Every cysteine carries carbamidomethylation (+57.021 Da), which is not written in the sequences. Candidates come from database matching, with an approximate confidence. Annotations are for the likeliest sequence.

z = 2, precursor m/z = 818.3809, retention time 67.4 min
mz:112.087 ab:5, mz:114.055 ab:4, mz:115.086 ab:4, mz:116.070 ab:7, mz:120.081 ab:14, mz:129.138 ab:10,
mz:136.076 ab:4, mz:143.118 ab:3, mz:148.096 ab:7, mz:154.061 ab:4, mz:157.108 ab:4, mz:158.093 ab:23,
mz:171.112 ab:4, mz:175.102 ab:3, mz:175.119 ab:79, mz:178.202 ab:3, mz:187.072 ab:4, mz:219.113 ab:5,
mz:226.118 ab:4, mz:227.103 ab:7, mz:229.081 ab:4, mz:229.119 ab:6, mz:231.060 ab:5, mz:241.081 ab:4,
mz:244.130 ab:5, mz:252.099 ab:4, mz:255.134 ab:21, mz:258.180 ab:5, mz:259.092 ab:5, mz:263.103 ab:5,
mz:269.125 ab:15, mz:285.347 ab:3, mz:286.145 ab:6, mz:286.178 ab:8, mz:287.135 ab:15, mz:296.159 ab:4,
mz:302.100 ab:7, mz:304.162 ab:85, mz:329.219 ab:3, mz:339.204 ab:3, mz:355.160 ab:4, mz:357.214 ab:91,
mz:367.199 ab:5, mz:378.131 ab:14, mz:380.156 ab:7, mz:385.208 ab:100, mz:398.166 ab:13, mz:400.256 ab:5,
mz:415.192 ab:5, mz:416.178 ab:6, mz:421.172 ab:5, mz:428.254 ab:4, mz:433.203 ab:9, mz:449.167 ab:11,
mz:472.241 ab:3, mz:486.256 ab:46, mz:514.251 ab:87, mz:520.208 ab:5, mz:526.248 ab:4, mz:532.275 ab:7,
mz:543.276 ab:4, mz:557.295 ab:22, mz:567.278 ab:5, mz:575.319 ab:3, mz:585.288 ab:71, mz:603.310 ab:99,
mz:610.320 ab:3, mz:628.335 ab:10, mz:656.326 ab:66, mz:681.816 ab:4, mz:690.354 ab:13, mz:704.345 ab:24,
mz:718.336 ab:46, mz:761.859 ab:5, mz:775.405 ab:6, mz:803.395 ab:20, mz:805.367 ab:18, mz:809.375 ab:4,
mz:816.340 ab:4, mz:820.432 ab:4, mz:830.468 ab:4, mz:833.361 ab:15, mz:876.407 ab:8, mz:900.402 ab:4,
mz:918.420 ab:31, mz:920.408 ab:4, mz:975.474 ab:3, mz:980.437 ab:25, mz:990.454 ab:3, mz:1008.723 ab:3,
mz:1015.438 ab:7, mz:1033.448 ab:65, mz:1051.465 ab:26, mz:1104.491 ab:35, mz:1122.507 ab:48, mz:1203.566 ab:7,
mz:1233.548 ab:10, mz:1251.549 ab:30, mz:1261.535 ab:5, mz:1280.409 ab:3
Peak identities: R-NH3 immonium (112.087); F immonium (120.081); internal AV-CO (143.118); y1-H2O (157.108); y1-NH3 (158.093); internal AV (171.112); y1 (175.119); b2 (187.072); internal AF (219.113); internal VE (229.119); internal DD (231.060); internal EE-H2O (241.081); internal EE (259.092); internal FD (263.103); y2-NH3 (287.135); internal DDA (302.100); y2 (304.162); a3 (357.214); b3-H2O (367.199); internal FDD (378.131); b3 (385.208); y3-H2O (415.192); y3-NH3 (416.178); y3 (433.203); internal AFDD (449.167); a4 (486.256); b4 (514.251); y4 (532.275); a5 (557.295); b5-H2O (567.278); b5 (585.288); y5 (603.310); a6 (628.335); b6 (656.326); y6 (718.336); a7 (775.405); b7 (803.395); precursor-H2O++ (809.375); y7-NH3 (816.340); y7 (833.361); b8-H2O (900.402); b8 (918.420); y8 (980.437); b9-H2O (1015.438); b9 (1033.448); y9 (1051.465); b10 (1104.491); y10 (1122.507); y11-H2O (1233.548); y11 (1251.549)
Ranking:
1. ADK[Butyryl]EAAFDDAVEER, 0.35
Precursor neutral mass: 1634.747 Da

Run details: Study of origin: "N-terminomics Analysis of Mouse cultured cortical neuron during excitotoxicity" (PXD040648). The origin of the sample is Mus musculus. The sample: strain: C57BL/6; material: primary cortical neurons (embryonic, 7 days in vitro); medium: neurobasal medium with B27; extract: N-terminal peptide enrichment (TAILS); fraction: fraction 2. enzyme=trypsin. Mass spectrometer: LTQ Orbitrap. Fragmentation method: HCD.